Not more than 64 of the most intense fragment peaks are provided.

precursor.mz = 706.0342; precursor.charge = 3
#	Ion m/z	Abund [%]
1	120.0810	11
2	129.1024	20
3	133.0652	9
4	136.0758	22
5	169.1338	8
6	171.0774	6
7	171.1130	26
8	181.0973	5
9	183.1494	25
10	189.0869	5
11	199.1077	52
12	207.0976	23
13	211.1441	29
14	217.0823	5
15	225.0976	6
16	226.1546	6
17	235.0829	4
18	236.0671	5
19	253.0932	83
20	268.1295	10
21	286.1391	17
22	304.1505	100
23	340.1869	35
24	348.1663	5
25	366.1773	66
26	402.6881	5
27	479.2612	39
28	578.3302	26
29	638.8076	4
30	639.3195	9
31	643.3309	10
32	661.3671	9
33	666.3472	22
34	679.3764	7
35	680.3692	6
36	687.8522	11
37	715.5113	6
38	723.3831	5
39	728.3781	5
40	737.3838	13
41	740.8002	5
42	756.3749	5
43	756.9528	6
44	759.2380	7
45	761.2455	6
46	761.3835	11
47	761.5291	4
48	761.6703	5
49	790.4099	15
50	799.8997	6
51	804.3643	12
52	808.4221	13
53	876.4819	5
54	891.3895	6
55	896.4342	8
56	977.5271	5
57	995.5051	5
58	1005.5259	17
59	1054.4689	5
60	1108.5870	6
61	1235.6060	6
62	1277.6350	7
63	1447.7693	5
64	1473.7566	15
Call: DHILVTEPKDEPVPLEPTS [near certain, 99%]
Chemical formula: C94H150N22O33 | Mass error: +3.4 ppm | Matched intensity: 73% | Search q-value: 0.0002 | Observed mass: 2115.081 Da | Order not fixed by the main ion series: D1-H2, P8-E11, P14-E16, T18-S19
Annotation:
internal PT-CO	171.11
internal PT-H2O	181.10
internal PL-CO	183.15
y2-H2O	189.09
internal PT	199.11
y2	207.10
internal PL	211.14
a2	225.10
internal PK	226.15
b2-H2O	235.08
b2	253.09
y3-H2O	286.14
y3	304.15
internal PLE	340.19
b3-H2O	348.17
b3	366.18
b4	479.26
b5	578.33
b11²⁺	639.32
y6	643.33
b6-H2O	661.37
internal PKDEPV	666.35
b6	679.38
b12²⁺	687.85
b13-H2O²⁺	728.38
b13²⁺	737.38
b7-H2O	790.41
b7	808.42
b11	1277.64
b13	1473.76

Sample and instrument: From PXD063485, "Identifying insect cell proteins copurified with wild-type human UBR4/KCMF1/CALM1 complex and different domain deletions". The sample material stems from Trichoplusia ni. Digest: Asp-N. The mass spectrometer used was Orbitrap Exploris 480, with HCD as the fragmentation method.